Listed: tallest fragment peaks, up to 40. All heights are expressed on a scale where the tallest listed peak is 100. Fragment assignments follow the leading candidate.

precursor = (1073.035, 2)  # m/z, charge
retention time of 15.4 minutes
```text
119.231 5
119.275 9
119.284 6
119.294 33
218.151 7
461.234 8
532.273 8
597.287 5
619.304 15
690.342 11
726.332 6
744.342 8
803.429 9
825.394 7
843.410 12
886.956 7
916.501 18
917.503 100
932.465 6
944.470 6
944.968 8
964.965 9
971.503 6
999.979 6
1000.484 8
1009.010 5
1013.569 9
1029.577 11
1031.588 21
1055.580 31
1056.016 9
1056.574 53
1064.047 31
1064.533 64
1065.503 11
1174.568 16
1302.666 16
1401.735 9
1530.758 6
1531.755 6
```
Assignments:
218.151: y2+
461.234: y4+
532.273: y5+
619.304: y6+
690.342: y7+
803.429: y8+
932.465: y9+
1174.568: y11+
1302.666: y12+
1401.735: y13+
886.956: y16++
944.470: y17++
744.342: b6+
843.410: b7+
971.503: b8+
999.979: b18++
597.287: b5-H2O+
726.332: b6-H2O+
825.394: b7-H2O+
1064.533: precursor-NH3++
944.968: y17++ isotope
1000.484: b18++ isotope
Call: EKDELEVKNQELASANEAK
Probability correct: 99%
Mods: none
Chemical formula: C89H149N25O36
Share of listed intensity explained: 40%
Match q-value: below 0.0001
Protein's organism: Akkermansia muciniphila
Neutral mass: 2144.055 Da
Stretches of unproven order: E1-K2, E4-E6, N9-Q10, N16-E17

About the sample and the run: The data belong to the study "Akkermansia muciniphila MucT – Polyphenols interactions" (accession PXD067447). Sampled organism(s): Akkermansia muciniphila ATCC BAA-835. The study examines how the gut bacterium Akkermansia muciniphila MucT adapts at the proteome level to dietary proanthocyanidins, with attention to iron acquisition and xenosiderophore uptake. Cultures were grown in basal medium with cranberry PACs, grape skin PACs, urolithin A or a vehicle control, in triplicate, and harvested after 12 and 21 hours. The sample: strain: MucT (ATCC BAA-835); material: cells; medium: basal medium; treatment: vehicle control; time: 21 h. Proteins were proteolysed with trypsin. Run on Orbitrap Exploris 480, fragmented with HCD.